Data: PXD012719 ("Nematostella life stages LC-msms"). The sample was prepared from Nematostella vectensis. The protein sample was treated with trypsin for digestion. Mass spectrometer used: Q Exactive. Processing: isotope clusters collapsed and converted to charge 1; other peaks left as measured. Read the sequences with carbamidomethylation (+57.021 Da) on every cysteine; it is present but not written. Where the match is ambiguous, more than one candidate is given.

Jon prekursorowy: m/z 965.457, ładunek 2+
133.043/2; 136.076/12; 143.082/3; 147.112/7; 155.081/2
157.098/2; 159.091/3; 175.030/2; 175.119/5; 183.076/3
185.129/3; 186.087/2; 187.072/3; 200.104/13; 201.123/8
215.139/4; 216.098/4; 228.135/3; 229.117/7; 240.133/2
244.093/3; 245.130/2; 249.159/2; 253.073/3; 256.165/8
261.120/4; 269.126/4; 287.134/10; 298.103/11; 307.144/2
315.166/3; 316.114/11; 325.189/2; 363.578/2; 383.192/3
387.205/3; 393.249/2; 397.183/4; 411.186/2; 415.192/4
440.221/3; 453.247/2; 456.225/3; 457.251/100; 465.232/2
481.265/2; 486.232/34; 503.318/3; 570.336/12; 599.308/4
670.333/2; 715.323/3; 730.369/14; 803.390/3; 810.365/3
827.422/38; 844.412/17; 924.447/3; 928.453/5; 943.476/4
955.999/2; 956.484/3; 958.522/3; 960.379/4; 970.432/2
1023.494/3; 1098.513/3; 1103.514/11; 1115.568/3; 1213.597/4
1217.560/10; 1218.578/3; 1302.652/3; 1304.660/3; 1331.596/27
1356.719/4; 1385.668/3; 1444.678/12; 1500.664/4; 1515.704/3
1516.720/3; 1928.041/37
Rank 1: (carb)-GVSQALNNCVNCLPGQR
Posterior probability: 0.85
Formula: C76H128N28O27S2
Explained intensity: 54%
Bonds covered: 13 of 16
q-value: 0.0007
Species: Nematostella vectensis
Neutral mass: 1928.899 Da
Annotated peaks:
y1	175.119
y4	457.251
y5	570.336
y6	730.369
y7	844.412
y8	943.476
y9	1103.514
y10	1217.560
y11	1331.596
y12	1444.678
y13	1515.704
b2	200.104
b3	287.134
b4	415.192
b5	486.232
b6	599.308
y4-NH3	440.221
b3-H2O	269.126
b4-H2O	397.183
b8-NH3	810.365
internal PG	155.081
internal AL	185.129
internal GQ	186.087
internal SQ	216.098
internal LN	228.135
internal VSQ	315.166
imm C(cam)	133.043